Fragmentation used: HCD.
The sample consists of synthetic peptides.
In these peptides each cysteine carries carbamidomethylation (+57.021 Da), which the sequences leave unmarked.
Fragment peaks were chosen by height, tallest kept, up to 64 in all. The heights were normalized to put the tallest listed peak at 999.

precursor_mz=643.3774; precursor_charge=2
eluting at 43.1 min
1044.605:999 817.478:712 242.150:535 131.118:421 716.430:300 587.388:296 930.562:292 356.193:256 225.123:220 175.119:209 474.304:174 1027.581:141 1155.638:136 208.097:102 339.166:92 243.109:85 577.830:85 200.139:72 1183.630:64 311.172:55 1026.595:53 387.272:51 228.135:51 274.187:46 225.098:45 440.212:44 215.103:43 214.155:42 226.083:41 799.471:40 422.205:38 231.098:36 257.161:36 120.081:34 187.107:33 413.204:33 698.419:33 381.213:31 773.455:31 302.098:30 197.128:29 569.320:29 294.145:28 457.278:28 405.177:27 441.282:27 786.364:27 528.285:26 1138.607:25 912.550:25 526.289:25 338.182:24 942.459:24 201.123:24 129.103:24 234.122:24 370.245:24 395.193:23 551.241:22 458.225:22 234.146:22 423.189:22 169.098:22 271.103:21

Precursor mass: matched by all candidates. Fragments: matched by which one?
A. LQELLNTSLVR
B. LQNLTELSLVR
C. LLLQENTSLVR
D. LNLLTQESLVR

LQNLTELSLVR, candidate B.

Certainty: confident, 99%
Marked peaks: y1 = 175.12; y2 = 274.19; y3 = 387.27; y4 = 474.30; y5 = 587.39; y6 = 716.43; y7 = 817.48; y8 = 930.56; y9 = 1044.61; b2 = 242.15; b3 = 356.19; y2-17 = 257.16; y3-17 = 370.25; y4-17 = 457.28; y6-18 = 698.42; y7-18 = 799.47; y8-18 = 912.55; y9-18 = 1026.60; y9-17 = 1027.58; y10-17 = 1155.64; y10-18^2+ = 577.83; b2-17 = 225.12; b3-18 = 338.18; b3-17 = 339.17; a2 = 214.16; internal NL-28 = 200.14; internal LS = 201.12; internal NL = 228.14; internal TE = 231.10; internal QN = 243.11; internal NLTE = 458.23